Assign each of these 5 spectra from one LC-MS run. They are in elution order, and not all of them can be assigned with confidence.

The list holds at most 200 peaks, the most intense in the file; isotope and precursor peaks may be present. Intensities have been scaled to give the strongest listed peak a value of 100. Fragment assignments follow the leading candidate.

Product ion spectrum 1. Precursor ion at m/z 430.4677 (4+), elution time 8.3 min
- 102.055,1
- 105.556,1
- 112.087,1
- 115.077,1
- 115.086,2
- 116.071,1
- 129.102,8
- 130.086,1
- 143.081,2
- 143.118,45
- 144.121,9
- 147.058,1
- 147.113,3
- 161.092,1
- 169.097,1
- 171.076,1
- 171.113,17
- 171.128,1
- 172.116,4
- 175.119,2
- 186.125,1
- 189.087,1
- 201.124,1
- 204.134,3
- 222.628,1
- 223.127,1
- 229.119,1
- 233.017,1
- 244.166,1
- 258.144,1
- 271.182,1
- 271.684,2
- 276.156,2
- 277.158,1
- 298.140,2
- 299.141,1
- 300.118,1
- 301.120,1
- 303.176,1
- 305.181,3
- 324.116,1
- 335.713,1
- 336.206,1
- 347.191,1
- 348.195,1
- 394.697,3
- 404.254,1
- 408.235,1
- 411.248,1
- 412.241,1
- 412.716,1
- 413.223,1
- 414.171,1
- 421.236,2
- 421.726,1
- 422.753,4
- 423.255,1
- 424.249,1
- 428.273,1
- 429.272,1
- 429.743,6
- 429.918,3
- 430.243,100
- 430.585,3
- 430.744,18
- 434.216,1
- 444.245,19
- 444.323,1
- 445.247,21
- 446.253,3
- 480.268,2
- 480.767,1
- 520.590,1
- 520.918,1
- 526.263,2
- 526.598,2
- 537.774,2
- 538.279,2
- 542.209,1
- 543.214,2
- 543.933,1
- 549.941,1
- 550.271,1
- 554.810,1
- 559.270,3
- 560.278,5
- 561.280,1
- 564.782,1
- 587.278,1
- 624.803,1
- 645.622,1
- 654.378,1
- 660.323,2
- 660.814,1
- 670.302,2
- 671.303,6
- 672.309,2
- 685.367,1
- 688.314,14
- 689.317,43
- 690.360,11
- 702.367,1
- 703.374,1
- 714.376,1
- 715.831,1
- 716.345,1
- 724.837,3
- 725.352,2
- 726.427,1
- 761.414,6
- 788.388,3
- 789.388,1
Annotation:
mz,ion
147.113,y1 +K
204.134,y2 +G
305.181,y3 +T
404.254,y4 +V
422.753,y9^2
480.268,y10^2 +D
537.774,y11^2 +D
624.803,y12^2 +C(pam)
660.323,y13^2 +A
724.837,y14^2 +E
526.263,y15^3 +K
549.941,y16^3 +A
143.081,b2 +AA
129.102,y1-18
130.086,y1-17
186.125,y2-18
715.831,y14-18^2
115.086,a2
102.055,immonium E
112.087,immonium R-17
423.255,y9^2 iso1
480.767,y10^2 iso1
526.598,y15^3 iso1
538.279,y11^2 iso1
550.271,y16^3 iso1
Peptide candidates:
1) AAKEAC(pam)DDGRGVAVTGK (confidence 40%)

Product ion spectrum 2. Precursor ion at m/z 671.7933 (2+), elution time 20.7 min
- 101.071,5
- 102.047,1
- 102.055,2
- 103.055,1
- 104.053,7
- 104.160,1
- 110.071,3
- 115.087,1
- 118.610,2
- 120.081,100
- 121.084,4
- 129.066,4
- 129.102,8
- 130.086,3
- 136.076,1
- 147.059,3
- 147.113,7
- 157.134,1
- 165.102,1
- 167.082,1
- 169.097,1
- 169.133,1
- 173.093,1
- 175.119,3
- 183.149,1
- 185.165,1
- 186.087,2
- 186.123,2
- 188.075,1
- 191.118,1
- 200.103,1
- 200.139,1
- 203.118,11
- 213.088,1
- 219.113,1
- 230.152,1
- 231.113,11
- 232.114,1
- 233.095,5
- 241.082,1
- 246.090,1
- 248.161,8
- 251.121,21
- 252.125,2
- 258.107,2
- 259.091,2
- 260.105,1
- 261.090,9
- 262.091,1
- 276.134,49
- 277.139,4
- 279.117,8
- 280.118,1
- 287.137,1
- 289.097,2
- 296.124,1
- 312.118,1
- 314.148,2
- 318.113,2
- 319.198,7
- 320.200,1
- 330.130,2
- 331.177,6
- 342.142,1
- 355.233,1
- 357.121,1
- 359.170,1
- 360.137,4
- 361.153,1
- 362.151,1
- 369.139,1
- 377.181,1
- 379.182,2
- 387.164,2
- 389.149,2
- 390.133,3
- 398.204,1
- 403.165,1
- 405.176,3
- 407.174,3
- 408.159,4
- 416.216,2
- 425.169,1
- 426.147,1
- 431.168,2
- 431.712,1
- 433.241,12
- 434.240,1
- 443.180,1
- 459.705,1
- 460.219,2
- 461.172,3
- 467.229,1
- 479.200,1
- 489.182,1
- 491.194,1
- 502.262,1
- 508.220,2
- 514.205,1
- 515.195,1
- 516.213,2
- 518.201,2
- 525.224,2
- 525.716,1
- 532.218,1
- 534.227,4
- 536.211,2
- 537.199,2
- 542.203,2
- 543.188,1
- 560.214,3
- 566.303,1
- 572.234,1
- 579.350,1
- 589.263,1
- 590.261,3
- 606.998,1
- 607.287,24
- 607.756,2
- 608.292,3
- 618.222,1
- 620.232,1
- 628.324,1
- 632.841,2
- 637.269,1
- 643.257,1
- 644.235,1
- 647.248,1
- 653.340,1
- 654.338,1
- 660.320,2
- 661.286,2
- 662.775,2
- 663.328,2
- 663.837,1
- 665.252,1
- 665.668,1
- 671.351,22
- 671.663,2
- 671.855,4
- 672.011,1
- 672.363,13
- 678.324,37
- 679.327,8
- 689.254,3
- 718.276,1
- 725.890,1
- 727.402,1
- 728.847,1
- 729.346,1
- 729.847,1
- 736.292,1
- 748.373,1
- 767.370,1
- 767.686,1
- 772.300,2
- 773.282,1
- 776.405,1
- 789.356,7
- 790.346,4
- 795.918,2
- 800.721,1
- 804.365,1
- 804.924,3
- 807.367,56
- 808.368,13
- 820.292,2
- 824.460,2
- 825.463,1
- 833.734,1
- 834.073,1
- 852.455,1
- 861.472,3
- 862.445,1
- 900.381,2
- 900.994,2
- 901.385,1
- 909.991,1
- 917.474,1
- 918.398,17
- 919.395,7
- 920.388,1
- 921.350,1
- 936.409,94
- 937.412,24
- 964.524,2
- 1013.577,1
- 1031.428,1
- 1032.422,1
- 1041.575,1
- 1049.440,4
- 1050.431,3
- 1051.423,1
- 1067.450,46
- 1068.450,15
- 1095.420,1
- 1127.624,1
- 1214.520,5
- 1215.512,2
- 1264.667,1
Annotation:
mz,ion
147.113,y1 +K
248.161,y2 +T
319.198,y3 +A
433.241,y4 +N
607.287,y5 +C(pam)
678.324,y6 +A
807.367,y7 +E
936.409,y8 +E
1067.450,y9 +M
534.227,y9^2
1214.520,y10 +F
129.066,b2 +GA
276.134,b3 +F
407.174,b4 +M
736.292,b7 +EEA
1095.420,b10 +C(pam)NA
129.102,y1-18
130.086,y1-17
230.152,y2-18
416.216,y4-17
590.261,y5-17
660.320,y6-18
789.356,y7-18
790.346,y7-17
918.398,y8-18
459.705,y8-18^2
1049.440,y9-18
525.224,y9-18^2
525.716,y9-17^2
518.201,b5-18
647.248,b6-18
101.071,a2
379.182,a4
173.093,AT internal
186.087,NA internal
191.118,AF-28 internal
219.113,AF internal
233.095,ME-28 internal
241.082,EE-18 internal
246.090,AC(pam) internal
251.121,FM-28 internal
259.091,EE internal
261.090,ME internal
279.117,FM internal
287.137,NAT internal
289.097,C(pam)N internal
312.118,EEA-18 internal
330.130,EEA internal
390.133,MEE internal
408.159,FME internal
431.168,AC(pam)NA internal
461.172,MEEA internal
537.199,FMEE internal
102.055,immonium E
104.053,immonium M
120.081,immonium F
121.084,immonium F iso1
252.125,FM-28 internal iso1
262.091,ME internal iso1
277.139,b3 iso1
280.118,FM internal iso1
320.200,y3 iso1
434.240,y4 iso1
608.292,y5 iso1
679.327,y6 iso1
808.368,y7 iso1
919.395,y8-18 iso1
937.412,y8 iso1
1068.450,y9 iso1
1215.512,y10 iso1
Peptide candidates:
1) GAFMEEAC(pam)NATK (confidence 90%)
PTMs: propionamide on C8; Calculated monoisotopic mass: 1341.5693 Da; Precursor error: +2.0 ppm

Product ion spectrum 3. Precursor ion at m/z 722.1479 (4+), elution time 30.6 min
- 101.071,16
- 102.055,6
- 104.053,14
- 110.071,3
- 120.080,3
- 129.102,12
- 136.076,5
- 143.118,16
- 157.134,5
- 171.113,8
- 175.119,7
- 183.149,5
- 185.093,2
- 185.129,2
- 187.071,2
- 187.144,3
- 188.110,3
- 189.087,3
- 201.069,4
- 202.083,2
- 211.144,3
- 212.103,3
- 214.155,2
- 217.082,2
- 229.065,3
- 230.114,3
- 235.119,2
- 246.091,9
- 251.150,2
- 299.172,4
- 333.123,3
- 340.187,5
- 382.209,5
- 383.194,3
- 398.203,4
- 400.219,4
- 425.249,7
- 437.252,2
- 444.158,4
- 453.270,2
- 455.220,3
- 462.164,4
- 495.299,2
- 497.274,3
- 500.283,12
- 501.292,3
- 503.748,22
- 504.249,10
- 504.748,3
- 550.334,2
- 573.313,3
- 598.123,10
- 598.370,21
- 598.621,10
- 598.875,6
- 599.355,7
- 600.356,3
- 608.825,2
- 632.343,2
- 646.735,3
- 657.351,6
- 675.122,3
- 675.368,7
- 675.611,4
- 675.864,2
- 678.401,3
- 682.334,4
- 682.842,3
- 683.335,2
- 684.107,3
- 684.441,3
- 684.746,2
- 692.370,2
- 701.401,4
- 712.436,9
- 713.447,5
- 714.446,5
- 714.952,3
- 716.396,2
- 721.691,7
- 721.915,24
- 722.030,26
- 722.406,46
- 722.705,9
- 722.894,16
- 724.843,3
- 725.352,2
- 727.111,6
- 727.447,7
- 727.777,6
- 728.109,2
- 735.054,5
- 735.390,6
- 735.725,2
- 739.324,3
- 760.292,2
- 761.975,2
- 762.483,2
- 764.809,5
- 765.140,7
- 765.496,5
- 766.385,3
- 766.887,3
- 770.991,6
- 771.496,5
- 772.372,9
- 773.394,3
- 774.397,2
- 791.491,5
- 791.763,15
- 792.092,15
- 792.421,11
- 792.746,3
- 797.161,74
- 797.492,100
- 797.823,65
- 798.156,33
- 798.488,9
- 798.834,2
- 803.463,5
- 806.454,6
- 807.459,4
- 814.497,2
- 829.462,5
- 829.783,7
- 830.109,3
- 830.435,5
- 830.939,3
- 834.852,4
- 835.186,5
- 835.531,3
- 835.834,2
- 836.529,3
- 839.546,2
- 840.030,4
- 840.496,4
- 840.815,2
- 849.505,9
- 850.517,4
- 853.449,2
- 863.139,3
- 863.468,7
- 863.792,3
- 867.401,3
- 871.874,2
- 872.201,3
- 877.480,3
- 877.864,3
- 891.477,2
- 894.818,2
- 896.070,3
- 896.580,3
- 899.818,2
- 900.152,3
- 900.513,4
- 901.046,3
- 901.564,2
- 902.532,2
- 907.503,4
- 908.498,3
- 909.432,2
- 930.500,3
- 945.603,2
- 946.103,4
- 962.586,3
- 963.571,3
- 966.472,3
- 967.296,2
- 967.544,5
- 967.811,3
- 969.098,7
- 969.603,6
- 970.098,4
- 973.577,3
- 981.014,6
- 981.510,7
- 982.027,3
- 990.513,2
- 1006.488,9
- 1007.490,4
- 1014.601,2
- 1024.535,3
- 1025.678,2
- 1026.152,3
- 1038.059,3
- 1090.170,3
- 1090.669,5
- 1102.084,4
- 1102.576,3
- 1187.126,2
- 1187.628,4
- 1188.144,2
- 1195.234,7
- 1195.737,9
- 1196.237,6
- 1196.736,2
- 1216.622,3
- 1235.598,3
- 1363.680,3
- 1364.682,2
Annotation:
mz,ion
657.351,y6
772.372,y7 +N(deam)
909.432,y8 +H
455.220,y8^2
1006.488,y9 +P
503.748,y9^2
1216.622,y11 +PI
608.825,y11^2
766.385,y14^2 +DVT
830.435,y15^2 +K
930.500,y17^2 +SI
981.014,y18^2 +T
1102.084,y20^2 +EI
735.054,y20^3
1187.126,y22^2 +GI
791.763,y22^3
829.462,y23^3 +I
863.139,y24^3 +T
171.113,b2 +AV
299.172,b3 +Q
400.219,b4 +T
129.102,y1-18
382.209,b4-18
383.194,b4-17
495.299,b5-18
143.118,a2
101.071,immonium Q
102.055,immonium E
110.071,immonium H
504.249,y9^2 iso1
504.748,y9^2 iso2
735.390,y20^3 iso1
735.725,y20^3 iso2
766.887,y14^2 iso1
792.092,y22^3 iso1
792.421,y22^3 iso2
830.939,y15^2 iso1
863.468,y24^3 iso1
981.510,y18^2 iso1
1007.490,y9 iso1
1187.628,y22^2 iso1
Peptide candidates:
1) AVQTIGIEITSIKDVTPIPHN(deam)GCRPPK (confidence 98%)
PTMs: deamidation on N21; Calculated monoisotopic mass: 2884.5481 Da; Precursor error: +5.0 ppm

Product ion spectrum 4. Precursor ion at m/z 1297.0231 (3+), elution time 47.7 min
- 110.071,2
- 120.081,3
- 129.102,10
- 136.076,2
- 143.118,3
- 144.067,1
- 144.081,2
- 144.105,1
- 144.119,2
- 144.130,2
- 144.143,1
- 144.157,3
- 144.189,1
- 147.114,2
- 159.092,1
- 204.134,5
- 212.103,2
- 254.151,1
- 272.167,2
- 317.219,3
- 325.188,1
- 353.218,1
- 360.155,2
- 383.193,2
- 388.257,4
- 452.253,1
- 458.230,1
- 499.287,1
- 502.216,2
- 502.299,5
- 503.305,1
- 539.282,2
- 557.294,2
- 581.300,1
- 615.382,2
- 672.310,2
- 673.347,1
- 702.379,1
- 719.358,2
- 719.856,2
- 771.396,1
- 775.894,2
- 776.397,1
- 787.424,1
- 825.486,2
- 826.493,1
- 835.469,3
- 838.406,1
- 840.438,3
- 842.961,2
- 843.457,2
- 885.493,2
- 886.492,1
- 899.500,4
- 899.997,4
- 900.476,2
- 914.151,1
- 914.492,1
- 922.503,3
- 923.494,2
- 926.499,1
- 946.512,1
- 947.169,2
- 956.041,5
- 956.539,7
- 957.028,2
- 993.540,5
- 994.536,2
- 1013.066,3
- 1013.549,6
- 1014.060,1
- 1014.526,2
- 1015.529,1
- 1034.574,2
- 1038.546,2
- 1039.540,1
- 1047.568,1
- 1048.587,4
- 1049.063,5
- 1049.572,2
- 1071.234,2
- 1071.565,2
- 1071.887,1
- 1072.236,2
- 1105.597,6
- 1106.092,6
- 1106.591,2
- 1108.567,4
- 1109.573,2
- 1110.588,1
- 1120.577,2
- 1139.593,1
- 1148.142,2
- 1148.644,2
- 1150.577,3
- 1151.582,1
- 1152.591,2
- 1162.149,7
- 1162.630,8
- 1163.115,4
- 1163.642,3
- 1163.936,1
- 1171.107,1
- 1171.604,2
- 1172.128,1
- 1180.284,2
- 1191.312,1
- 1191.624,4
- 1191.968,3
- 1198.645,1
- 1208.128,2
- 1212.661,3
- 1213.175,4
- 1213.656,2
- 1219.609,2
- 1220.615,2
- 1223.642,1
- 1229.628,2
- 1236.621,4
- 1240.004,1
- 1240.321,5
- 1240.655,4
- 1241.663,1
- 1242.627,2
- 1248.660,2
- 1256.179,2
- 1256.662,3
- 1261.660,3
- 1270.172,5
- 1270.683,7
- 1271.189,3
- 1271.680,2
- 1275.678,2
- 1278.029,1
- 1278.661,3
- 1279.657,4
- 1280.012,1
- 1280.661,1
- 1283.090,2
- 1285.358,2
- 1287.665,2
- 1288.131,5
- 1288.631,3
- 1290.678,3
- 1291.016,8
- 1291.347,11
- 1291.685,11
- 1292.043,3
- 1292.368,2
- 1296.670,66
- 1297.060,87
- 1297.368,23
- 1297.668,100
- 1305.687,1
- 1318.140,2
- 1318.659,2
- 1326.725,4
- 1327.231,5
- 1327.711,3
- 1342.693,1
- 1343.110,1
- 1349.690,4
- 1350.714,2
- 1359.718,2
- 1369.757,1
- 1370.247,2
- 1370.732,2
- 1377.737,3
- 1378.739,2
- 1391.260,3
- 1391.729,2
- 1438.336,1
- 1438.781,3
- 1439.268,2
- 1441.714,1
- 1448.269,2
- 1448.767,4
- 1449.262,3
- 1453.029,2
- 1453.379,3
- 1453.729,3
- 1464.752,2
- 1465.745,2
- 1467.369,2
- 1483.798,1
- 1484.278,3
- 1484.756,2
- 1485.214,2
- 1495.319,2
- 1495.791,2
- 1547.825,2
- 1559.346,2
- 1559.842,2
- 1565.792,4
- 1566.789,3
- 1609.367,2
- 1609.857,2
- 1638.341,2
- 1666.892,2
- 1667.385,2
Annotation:
mz,ion
147.114,y1 +K
204.134,y2 +G
317.219,y3 +L
388.257,y4 +A
502.299,y5 +N
615.382,y6 +I
835.469,y8 +GY
922.503,y9 +S
993.540,y10 +A
1108.567,y11 +D
1236.621,y12 +Q
1349.690,y13 +I
1464.752,y14 +D
1565.792,y15 +T
1171.107,y22^2
1256.179,y24^2 +GL
1305.687,y25^2 +V
1369.757,y26^2 +K
1559.346,y29^2 +ELH
272.167,b3 +GIT
458.230,b5 +EG
557.294,b6 +V
672.310,b7 +D
771.396,b8 +V
1150.577,b11 +ELH
1278.661,b12 +K
1377.737,b13 +V
1547.825,b15 +GL
842.961,b16^2 +H
899.500,b17^2 +L
956.041,b18^2 +I
1013.066,b19^2 +N
1048.587,b20^2 +A
1105.597,b21^2 +N
1162.149,b22^2 +I
1212.661,b23^2 +T
1270.172,b24^2 +D
1326.725,b25^2 +I
1448.269,b27^2 +QD
1483.798,b28^2 +A
129.102,y1-18
1219.609,y12-17
254.151,b3-18
383.193,b4-18
539.282,b6-18
1261.660,b12-17
1359.718,b13-18
1666.892,b16-18
143.118,a2
1290.678,precursor-18^3
1291.016,precursor-17^3
110.071,immonium H
136.076,immonium Y
503.305,y5 iso1
843.457,b16^2 iso1
899.997,b17^2 iso1
956.539,b18^2 iso1
994.536,y10 iso1
1106.092,b21^2 iso1
1106.591,b21^2 iso2
1109.573,y11 iso1
1151.582,b11 iso1
1152.591,b11 iso2
1171.604,y22^2 iso1
1220.615,y12-17 iso1
1270.683,b24^2 iso1
1271.189,b24^2 iso2
1271.680,b24^2 iso3
1279.657,b12 iso1
1280.661,b12 iso2
1291.347,precursor-17^3 iso1
1291.685,precursor-17^3 iso2
1327.231,b25^2 iso1
1370.247,y26^2 iso1
1378.739,b13 iso1
1448.767,b27^2 iso1
1449.262,b27^2 iso2
1465.745,y14 iso1
1559.842,y29^2 iso1
1566.789,y15 iso1
Peptide candidates:
1) GITEGVDVELHKVGLHLINANITDIQDASGYINALGK as its M+1 isotope (confidence 95%)
PTMs: none; Calculated monoisotopic mass: 3887.0429 Da

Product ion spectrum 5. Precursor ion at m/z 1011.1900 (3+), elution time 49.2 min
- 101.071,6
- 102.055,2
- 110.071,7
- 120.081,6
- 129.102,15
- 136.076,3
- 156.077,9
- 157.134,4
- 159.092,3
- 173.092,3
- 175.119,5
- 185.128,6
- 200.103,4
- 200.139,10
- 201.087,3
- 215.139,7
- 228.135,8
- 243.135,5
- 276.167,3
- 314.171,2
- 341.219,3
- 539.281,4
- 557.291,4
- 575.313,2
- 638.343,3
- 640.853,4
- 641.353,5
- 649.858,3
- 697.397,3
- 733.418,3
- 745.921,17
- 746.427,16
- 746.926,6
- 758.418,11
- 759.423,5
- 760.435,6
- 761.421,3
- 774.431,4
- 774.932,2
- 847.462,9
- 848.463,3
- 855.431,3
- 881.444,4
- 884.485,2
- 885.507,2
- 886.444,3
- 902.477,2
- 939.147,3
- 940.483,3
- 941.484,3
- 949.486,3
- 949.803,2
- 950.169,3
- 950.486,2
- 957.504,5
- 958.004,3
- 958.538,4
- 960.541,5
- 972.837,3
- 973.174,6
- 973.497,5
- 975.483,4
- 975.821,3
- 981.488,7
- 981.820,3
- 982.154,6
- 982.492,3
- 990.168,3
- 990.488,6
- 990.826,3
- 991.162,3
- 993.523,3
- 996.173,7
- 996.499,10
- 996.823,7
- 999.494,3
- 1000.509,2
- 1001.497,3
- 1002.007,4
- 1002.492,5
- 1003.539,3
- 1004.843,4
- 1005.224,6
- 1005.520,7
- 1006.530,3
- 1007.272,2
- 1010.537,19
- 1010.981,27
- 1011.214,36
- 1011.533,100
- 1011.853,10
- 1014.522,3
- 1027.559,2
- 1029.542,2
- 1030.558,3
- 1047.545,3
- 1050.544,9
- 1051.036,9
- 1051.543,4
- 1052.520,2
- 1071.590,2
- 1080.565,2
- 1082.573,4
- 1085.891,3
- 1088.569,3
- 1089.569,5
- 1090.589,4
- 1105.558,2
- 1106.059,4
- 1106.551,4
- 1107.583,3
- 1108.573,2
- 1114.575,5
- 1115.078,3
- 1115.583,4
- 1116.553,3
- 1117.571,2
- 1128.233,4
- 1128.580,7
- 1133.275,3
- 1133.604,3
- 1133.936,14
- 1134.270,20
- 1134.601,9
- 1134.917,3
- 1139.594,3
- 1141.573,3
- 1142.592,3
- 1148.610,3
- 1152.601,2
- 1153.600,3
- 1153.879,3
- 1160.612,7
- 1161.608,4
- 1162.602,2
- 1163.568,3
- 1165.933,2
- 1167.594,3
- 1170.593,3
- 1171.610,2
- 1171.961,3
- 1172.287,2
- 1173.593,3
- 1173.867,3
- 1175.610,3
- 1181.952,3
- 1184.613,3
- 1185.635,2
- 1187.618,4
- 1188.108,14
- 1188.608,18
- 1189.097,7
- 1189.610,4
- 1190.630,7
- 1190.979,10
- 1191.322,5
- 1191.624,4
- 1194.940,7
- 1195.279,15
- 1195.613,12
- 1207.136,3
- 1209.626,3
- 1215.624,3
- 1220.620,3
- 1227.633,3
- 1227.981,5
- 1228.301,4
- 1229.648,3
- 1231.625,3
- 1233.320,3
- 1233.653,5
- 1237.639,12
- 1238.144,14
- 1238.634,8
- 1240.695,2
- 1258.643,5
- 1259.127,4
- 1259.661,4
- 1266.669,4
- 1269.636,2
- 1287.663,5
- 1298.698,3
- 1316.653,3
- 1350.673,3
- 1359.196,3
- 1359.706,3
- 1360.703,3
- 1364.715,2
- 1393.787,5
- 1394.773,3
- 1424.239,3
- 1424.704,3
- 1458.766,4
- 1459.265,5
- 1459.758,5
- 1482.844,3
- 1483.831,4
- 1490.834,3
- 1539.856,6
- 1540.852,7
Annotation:
mz,ion
175.119,y1 +R
276.167,y2 +T
575.313,y5 +AVE
760.435,y7 +GK
847.462,y8 +S
960.541,y9 +L
1089.569,y10 +E
1160.612,y11 +A
957.504,y18^2
1050.544,y20^2 +GE
1114.575,y21^2 +Q
1188.108,y22^2 +F
1237.639,y23^2 +V
1359.196,y26^2 +GSV
949.486,y27^3 +E
185.128,b2 +LA
314.171,b3 +E
557.291,b6 +GSV
1117.571,b11
886.444,b17^2
1071.590,y10-18
1105.558,y21-18^2
1106.059,y21-17^2
1350.673,y26-17^2
539.281,b6-18
638.343,b7-18
157.134,a2
1004.843,precursor-18^3
101.071,immonium Q
102.055,immonium E
110.071,immonium H
120.081,immonium F
848.463,y8 iso1
958.004,y18^2 iso1
1106.551,y21-17^2 iso1
1115.078,y21^2 iso1
1115.583,y21^2 iso2
1161.608,y11 iso1
1162.602,y11 iso2
1188.608,y22^2 iso1
1238.144,y23^2 iso1
1359.706,y26^2 iso1
Peptide candidates:
1) LAEGSVVFQGEHFVAAEVAELSGKAVETR as its M+1 isotope (confidence 99%)
PTMs: none; Calculated monoisotopic mass: 3029.5458 Da

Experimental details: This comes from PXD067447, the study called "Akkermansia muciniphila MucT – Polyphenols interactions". Species of origin: Akkermansia muciniphila ATCC BAA-835. Proteins were cut into peptides with trypsin. The spectra come from Orbitrap Exploris 480, and fragmentation was by HCD.